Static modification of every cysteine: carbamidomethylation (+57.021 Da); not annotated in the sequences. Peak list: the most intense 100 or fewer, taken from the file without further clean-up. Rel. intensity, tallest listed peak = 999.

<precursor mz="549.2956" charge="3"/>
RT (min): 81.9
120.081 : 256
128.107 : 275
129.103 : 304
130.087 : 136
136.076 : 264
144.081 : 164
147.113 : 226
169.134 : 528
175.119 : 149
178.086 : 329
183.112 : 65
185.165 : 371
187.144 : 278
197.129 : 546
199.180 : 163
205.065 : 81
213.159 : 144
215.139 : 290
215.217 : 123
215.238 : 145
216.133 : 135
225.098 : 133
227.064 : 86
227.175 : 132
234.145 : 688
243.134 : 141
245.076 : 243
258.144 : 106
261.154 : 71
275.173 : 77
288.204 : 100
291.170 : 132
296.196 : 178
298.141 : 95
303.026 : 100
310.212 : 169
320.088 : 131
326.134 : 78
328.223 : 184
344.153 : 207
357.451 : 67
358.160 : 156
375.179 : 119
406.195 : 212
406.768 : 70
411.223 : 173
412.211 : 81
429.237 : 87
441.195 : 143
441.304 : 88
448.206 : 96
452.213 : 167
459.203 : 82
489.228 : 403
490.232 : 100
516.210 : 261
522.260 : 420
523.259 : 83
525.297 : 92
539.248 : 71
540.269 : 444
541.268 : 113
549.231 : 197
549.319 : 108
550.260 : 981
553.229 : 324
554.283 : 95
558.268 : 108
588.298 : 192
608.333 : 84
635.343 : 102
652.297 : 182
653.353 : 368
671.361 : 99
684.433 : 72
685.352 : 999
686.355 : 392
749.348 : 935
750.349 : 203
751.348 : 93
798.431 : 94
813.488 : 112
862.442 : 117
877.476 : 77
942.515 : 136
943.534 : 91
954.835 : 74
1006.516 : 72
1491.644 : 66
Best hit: EDVLTLLLPVM(ox)GDSK
How sure: 99%
PTMs: oxidation on M11 | Elemental formula: C72H124N16O25S | Mass error: +0.3 ppm | From protein: 26S proteasome non-ATPase regulatory subunit 2 (PSMD2, Q13200) | Residues: 495-509 | Observed mass: 1644.865 Da | Residues the ladder does not order: E1-D2, V3-L6, G12-D13
Matched peaks:
mz,ion
129.103,y1-H2O
130.087,y1-NH3
147.113,y1
216.133,y2-H2O
227.064,b2-H2O
234.145,y2
245.076,b2
310.212,internal LPV
326.134,b3-H2O
328.223,internal LTL
375.179,y7(2+)
406.195,y4
429.237,internal DVLT
441.304,internal LTLL
489.228,y5-CH4SO
490.232,y5-CH4SO+i
516.210,internal PVM(ox)GD
540.269,b5-H2O
541.268,b5-H2O+i
553.229,y5
588.298,y6-CH4SO
652.297,y6
653.353,b6-H2O
671.361,b6
685.352,y7-CH4SO
686.355,y7-CH4SO+i
749.348,y7
750.349,y7+i
751.348,y7+2i
798.431,y8-CH4SO
862.442,y8

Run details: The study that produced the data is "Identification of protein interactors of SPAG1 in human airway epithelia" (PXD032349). Sample source (organism): Homo sapiens. The proteins underwent trypsin digestion. The measurements used Q Exactive HF as the mass spectrometer and HCD for fragmentation.